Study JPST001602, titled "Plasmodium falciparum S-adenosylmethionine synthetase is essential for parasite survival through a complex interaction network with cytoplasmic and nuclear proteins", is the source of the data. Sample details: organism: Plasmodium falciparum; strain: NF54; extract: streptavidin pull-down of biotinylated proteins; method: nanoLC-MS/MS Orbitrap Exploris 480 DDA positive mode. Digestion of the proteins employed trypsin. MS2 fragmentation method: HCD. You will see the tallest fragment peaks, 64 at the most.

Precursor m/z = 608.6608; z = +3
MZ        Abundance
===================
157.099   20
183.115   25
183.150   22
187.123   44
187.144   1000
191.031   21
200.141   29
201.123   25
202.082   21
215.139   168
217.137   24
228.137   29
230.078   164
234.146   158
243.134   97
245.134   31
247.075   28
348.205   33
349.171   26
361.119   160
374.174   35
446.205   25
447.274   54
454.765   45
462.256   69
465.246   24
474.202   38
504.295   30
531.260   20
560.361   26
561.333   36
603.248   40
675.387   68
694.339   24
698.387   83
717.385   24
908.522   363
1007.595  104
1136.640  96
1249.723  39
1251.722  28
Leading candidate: TINDMLEVPIHVLDSK (99%)
Chemical formula: C80H134N20O26S
Theoretical neutral mass: 1822.9499 Da
Mass error: +5.9 ppm
Bonds covered: 10 of 15
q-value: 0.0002
Precursor neutral mass: 1822.961 Da
Order not shown by the fragments: T1-I2, N3-M5, P9-I10, S15-K16
Marked peaks:
187.144  a2
200.141  internal-IN-CO
202.082  internal-ND-CO
215.139  b2
217.137  internal-ML-CO
228.137  internal-IN
230.078  internal-ND
234.146  y2
243.134  internal-LE
245.134  internal-ML
247.075  internal-DM
348.205  internal-PIH
349.171  y3
361.119  internal-NDM
374.174  internal-MLE
447.274  internal-VPIH
454.765  y8^2
462.256  y4
465.246  internal-HVLD
474.202  internal-INDM
504.295  y9^2
560.361  internal-PIHVL
561.333  y5
675.387  internal-PIHVLD
698.387  y6
908.522  y8
1007.595  y9
1136.640  y10
1249.723  y11